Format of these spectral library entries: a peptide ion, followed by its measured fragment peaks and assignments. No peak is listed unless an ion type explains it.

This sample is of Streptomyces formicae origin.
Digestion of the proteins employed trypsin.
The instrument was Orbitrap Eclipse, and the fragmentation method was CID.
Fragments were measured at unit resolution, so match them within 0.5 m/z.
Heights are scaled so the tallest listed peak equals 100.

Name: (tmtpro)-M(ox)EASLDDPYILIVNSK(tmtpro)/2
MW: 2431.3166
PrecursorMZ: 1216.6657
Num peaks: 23
538.46 15 y(2)+
652.40 39 y(3)+ or b(3)+
751.43 36 y(4)+
752.43 15 y(4)+ isotope
852.35 8 b(5)+
864.59 17 y(5)+
865.51 7 y(5)+ isotope
967.42 38 b(6)+
968.42 27 b(6)+ isotope
977.53 37 y(6)+
978.62 21 y(6)+ isotope
1082.48 100 b(7)+
1083.49 71 b(7)+ isotope
1090.72 6 y(7)+
1333.77 6 y(9)-NH3+
1350.76 94 y(9)+
1455.61 14 b(10)+
1465.78 29 y(10)+
1568.75 12 b(11)+
1580.86 10 y(11)+
1681.76 14 b(12)+
1981.95 5 b(15)+
1982.84 6 b(15)+ isotope
Confidence in the match: confident

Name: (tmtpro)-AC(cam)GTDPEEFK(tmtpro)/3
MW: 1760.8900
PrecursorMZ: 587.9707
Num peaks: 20
376.19 9 b(1)+
451.30 67 y(1)+
468.28 11 y(5)-H2O++
477.25 62 y(5)++
518.27 16 b(2)-H2O+ or b(7)++
534.71 5 y(6)++
573.63 14 b(8)-H2O++
598.35 74 y(2)+
599.40 14 y(2)+ isotope
656.29 43 b(9)++
694.30 13 b(4)+
695.30 2 b(4)+ isotope
727.45 8 y(3)+
728.44 2 y(3)+ isotope
809.34 100 b(5)+
810.38 23 b(5)+ isotope
856.38 2 y(4)+
1035.44 9 b(7)+
1164.55 8 b(8)+
1165.53 4 b(8)+ isotope
Confidence in the match: confident

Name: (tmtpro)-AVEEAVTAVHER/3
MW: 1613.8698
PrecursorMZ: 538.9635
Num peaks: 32
175.02 6 y(1)+
304.17 9 y(2)+
356.64 24 y(6)++
367.21 43 b(4)++
402.76 52 b(5)++
406.11 15 y(7)++
441.20 31 y(3)+
441.75 5 y(8)++
452.28 23 b(6)++
475.29 16 b(2)+
493.91 57 b(7)-H2O++
497.25 6 y(9)-H2O++
502.83 36 b(7)++
506.47 8 y(9)++
523.25 6 y(4)-NH3+
529.35 21 b(8)-H2O++
532.95 17 prec-H2O+++
604.38 22 b(3)+
611.35 52 y(5)+
612.33 14 y(5)+ isotope
656.33 13 b(10)++
712.34 100 y(6)+
713.36 33 y(6)+ isotope
720.94 9 b(11)++
733.44 45 b(4)+
734.47 11 b(4)+ isotope
804.45 72 b(5)+
805.44 18 b(5)+ isotope
811.45 19 y(7)+
812.38 5 y(7)+ isotope
882.41 5 y(8)+
903.51 18 b(6)+
Confidence in the match: confident

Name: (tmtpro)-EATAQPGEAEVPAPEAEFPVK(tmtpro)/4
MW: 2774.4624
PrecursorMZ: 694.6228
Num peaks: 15
324.20 19 y(3)++
397.83 4 y(4)++
451.35 16 y(1)+
550.41 5 y(2)+
610.82 100 y(8)++
644.79 7 b(10)++
647.39 99 y(3)+
677.45 3 b(4)+
794.52 25 y(4)+
805.41 30 b(5)+
808.93 6 y(12)++
923.46 10 y(5)+
994.46 5 y(6)+
1220.64 5 y(8)+
1387.67 5 b(11)+
Confidence in the match: confident